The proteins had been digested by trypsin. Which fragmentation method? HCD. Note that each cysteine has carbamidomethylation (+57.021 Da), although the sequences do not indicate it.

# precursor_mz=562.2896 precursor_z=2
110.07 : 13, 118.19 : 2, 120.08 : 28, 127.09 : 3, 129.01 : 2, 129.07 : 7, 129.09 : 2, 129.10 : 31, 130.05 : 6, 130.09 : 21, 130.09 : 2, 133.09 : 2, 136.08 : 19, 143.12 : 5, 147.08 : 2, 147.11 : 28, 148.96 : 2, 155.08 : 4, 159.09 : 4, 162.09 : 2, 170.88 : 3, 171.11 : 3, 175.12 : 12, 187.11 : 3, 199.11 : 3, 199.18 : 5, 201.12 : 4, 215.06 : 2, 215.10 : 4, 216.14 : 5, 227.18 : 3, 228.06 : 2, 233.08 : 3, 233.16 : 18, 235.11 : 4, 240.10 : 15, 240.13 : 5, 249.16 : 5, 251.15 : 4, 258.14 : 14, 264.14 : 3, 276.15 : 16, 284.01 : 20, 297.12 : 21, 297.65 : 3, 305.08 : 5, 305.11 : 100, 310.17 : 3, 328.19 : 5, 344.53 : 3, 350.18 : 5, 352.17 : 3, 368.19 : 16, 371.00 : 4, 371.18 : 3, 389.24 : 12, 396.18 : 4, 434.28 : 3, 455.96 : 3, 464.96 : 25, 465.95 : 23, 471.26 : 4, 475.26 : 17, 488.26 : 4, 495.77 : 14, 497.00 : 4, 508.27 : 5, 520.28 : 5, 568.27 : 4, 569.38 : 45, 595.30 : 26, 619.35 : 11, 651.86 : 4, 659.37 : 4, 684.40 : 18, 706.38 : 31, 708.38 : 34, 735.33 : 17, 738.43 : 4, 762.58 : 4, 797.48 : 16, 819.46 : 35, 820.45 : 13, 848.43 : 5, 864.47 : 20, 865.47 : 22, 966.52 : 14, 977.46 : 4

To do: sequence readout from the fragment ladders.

A precursor at m/z 562.2896 with charge 2+ means a neutral mass of 1122.565 Da.

y fragments, read from the C-terminus, starting with one water and one proton (19.018):
y1 147.11: +128.09 = K
y2 276.15: +129.04 = E
y3 389.24: +113.09 = L/I
y4 520.28: +131.04 = M
y5 619.35: +99.07 = V
y6 706.38: +87.03 = S
y7 819.46: +113.08 = L/I
y8 966.52: +147.06 = F
What remains between the final y ion and the whole peptide (MH+)? 157.05 = D with the terminal +42.01

b series, read from the N-terminus, starting from a proton (1.007):
b(n) 305.11: +304.10 = residues left unassigned
b(n) 735.33: +430.22 = residues left unassigned
b(n) 848.43: +113.10 = L/I
b(n) 977.46: +129.03 = E
Subtracting water and the last b ion from MH+: 128.10 = K

Match = (+42.01)-DFLSVMLEK, mass (calc.) = 1122.563 Da. The masses do not tell L from I, so that choice is not read from the ladders.

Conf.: 0.99
Fragment annotation:
mz,ion
147.11,y1
276.15,y2
389.24,y3
520.28,y4
619.35,y5
310.17,y5++
706.38,y6
819.46,y7
966.52,y8
305.11,b2
735.33,b6
848.43,b7
977.46,b8
129.10,y1-H2O
130.09,y1-NH3
258.14,y2-H2O
475.26,y8-NH3++
130.05,a1
120.08,Imm-F